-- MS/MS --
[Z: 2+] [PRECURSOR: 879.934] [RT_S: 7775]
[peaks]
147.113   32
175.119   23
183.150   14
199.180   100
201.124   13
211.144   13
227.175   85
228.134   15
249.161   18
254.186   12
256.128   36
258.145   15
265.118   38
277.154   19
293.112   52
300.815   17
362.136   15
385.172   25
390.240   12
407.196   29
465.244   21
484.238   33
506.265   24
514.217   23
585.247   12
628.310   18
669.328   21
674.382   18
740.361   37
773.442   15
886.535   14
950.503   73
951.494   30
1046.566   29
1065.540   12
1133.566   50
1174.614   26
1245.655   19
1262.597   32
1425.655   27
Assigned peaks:
y1 147.113
y5 674.382
y6 773.442
y7 886.535
y8 1046.566
y9 1174.614
y10 1245.655
b2 256.128
b3 385.172
b4 514.217
b5 585.247
a2 228.134
Leading candidate: [+27.9949]-VQEEAQC[+57.0215]LVEELRK, probability 0.90
Mods: formylation on the N-terminus and carbamidomethylation on C7
Chemical formula: C73H123N21O27S
Share of listed intensity explained: 24%
Neutral mass: 1757.853 Da

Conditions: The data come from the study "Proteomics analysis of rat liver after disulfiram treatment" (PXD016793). Species of origin: Rattus norvegicus. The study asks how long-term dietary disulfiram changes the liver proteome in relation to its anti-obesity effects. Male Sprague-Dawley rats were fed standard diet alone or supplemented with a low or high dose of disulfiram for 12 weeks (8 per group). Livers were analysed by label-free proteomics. Sample conditions: strain: Sprague-Dawley; material: liver; treatment: none (standard diet alone); dose: 0 mg/kg body weight; medium: standard diet; time: 12 weeks. The digest was prepared with trypsin. Instrument: Q Exactive (fragmentation by HCD).